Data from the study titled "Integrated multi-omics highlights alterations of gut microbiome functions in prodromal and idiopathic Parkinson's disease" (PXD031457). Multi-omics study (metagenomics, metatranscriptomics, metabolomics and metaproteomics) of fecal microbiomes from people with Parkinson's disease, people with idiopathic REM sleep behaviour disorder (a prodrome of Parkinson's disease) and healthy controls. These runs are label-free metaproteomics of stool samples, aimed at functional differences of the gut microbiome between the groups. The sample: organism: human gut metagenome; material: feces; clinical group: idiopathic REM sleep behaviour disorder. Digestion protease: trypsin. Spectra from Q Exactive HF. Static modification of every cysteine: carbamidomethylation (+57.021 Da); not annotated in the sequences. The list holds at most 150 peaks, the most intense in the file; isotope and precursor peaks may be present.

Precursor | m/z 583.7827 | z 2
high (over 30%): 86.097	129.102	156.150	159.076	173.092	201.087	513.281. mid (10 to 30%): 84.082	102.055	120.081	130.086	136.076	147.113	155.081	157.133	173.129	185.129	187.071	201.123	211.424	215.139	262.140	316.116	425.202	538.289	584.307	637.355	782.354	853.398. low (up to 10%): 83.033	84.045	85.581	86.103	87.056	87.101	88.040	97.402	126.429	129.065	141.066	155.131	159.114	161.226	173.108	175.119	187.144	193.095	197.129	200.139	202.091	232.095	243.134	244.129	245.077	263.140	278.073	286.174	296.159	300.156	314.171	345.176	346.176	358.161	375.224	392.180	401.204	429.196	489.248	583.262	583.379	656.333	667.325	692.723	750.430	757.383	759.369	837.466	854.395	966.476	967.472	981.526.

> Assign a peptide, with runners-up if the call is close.
1. AELADELYDK [0.99]

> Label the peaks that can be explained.
84.045 [immonium E-H2O], 84.082 [immonium K-NH3], 86.097 [immonium L/I], 87.101 [immonium L/I iso1], 88.040 [immonium D], 102.055 [immonium E], 129.102 [y1-H2O+], 130.086 [y1-NH3+], 136.076 [immonium Y], 147.113 [y1+], 157.133 [internal LA-CO], 159.076 [internal AD-CO], 173.092 [a2+], 185.129 [internal LA], 187.071 [internal AD], 201.087 [b2+], 202.091 [b2+ iso1], 215.139 [internal EL-CO], 243.134 [internal EL], 244.129 [y2-H2O+], 245.077 [internal DE], 262.140 [y2+], 263.140 [y2+ iso1], 286.174 [a3+], 296.159 [b3-H2O+], 300.156 [internal LAD], 314.171 [b3+], 316.116 [internal ADE], 358.161 [internal DEL], 392.180 [internal LYD], 425.202 [y3+], 429.196 [internal ELAD], 538.289 [y4+], 667.325 [y5+], 782.354 [y6+], 853.398 [y7+], 854.395 [y7+ iso1], 966.476 [y8+], 967.472 [y8+ iso1]

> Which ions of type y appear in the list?
y1, y2, y3, y4, y5, y6, y7 and y8.

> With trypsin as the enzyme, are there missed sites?
Zero missed sites.